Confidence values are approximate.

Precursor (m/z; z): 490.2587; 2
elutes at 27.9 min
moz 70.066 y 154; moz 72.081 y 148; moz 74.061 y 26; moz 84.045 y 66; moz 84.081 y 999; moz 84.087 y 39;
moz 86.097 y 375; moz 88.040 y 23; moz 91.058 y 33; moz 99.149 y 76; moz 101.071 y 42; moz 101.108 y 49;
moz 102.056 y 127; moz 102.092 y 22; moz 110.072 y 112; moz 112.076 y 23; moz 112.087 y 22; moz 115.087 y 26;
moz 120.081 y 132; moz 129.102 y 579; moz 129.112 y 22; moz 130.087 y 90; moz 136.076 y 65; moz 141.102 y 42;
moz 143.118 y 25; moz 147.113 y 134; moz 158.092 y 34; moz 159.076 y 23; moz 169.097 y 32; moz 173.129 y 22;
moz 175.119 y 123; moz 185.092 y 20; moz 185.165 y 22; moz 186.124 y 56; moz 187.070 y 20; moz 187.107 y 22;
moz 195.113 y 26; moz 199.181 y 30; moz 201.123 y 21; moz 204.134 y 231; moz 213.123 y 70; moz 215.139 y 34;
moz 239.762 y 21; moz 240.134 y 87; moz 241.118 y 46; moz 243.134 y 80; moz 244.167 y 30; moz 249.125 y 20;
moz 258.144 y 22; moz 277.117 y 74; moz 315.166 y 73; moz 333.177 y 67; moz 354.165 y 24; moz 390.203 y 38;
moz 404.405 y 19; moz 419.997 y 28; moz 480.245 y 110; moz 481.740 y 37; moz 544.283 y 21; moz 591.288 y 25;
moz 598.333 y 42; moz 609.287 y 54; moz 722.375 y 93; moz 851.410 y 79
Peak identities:
| m/z | ion |
|---|---|
| 147.11 | y1 +K |
| 204.13 | y2 +G |
| 333.18 | y3 +E |
| 480.25 | y4 +F |
| 609.29 | y5 +E |
| 722.38 | y6 +L |
| 851.41 | y7 +E |
| 258.14 | b2 +KE |
| 129.10 | y1-H2O |
| 130.09 | y1-NH3 |
| 186.12 | y2-H2O |
| 187.11 | y2-NH3 |
| 315.17 | y3-H2O |
| 240.13 | b2-H2O |
| 241.12 | b2-NH3 |
| 101.11 | a1 |
| 481.74 | p-NH3 2+ |
| 390.20 | LEF internal |
| 84.05 | E-H2O immonium |
| 84.08 | K-NH3 immonium |
| 86.10 | L/I immonium |
| 102.06 | E immonium |
| 120.08 | F immonium |
Best candidate: KELEFEGK 99%
Modifications: none
Chemical formula: C44H70N10O15
Error: +0.6 ppm
Backbone bonds with an ion: 7 of 7
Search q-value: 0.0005
Neutral mass: 978.503 Da

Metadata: Middle Palaeolithic bone tools from an archaeological site in northern France were studied with a combined zooarchaeological, taphonomic, palaeoproteomic, use-wear and experimental approach. Palaeoproteomics was used to identify the animal taxa (bovids, rhinoceroses, cervids) chosen as raw material for the tools. Each run is one archaeological bone specimen. Digestion of the proteins employed trypsin. Peptide fragmentation: HCD.